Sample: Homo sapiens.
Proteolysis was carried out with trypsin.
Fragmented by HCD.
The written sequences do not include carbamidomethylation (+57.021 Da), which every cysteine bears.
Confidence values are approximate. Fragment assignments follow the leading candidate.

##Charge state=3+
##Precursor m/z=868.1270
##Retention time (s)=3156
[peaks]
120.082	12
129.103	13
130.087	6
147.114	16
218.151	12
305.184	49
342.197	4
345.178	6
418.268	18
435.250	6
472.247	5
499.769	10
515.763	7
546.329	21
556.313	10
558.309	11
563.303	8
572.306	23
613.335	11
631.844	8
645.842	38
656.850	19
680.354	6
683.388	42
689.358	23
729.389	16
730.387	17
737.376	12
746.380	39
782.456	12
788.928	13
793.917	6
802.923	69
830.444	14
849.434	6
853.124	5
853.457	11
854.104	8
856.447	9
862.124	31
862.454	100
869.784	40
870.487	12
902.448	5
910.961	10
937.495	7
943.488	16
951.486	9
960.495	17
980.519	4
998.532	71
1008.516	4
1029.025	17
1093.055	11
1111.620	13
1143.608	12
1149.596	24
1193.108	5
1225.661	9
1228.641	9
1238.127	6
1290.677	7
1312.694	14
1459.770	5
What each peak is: y1 +K (147.114), y2 +A (218.151), y3 +S (305.184), y4 +I (418.268), y5 +Q (546.329), y6 +H (683.388), y6²⁺ (342.197), y7 +V (782.456), y8²⁺ +S (435.250), y9 +E (998.532), y9²⁺ (499.769), y10 +I (1111.620), y10²⁺ (556.313), y11 +N (1225.661), y11²⁺ (613.335), y12 +S (1312.694), y12²⁺ (656.850), y13 +F (1459.770), y13²⁺ (730.387), y15²⁺ +SL (830.444), y17²⁺ +VD (937.495), b3 +KTD (345.178), b6 +RLD (729.389), b8 +VD (943.488), b8²⁺ (472.247), b9²⁺ +S (515.763), b10 +L (1143.608), b10²⁺ (572.306), b11 +F (1290.677), b11²⁺ (645.842), b12²⁺ +S (689.358), b13²⁺ +N (746.380), b14²⁺ +I (802.923), b16²⁺ +ES (910.961), b17²⁺ +V (960.495), b18²⁺ +H (1029.025), b19²⁺ +Q (1093.055), b20²⁺ +I (1149.596), b21²⁺ +S (1193.108), b22²⁺ +A (1228.641), y1-H2O (129.103), y1-NH3 (130.087), y9-H2O (980.519), b10-H2O²⁺ (563.303), b12-H2O²⁺ (680.354), b13-H2O²⁺ (737.376), b14-H2O²⁺ (793.917), b16-NH3²⁺ (902.448), b17-H2O²⁺ (951.486), parent-H2O³⁺ (862.124), parent-NH3³⁺ (862.454), imm(F) (120.082)
Proposed sequence: KTDRLDVDSLFSNIESVHQISAK (99%)
Mods: none | Elemental formula: C112H184N32O39 | Calculated mass: 2601.3398 Da | Error: +7.4 ppm | Matched intensity: 88% | Bonds covered: 17 of 22 | From protein: Rho guanine nucleotide exchange factor 38 (ARHGEF38, Q9NXL2) | Residues: 128-150 | Species: Homo sapiens | Neutral mass: 2601.359 Da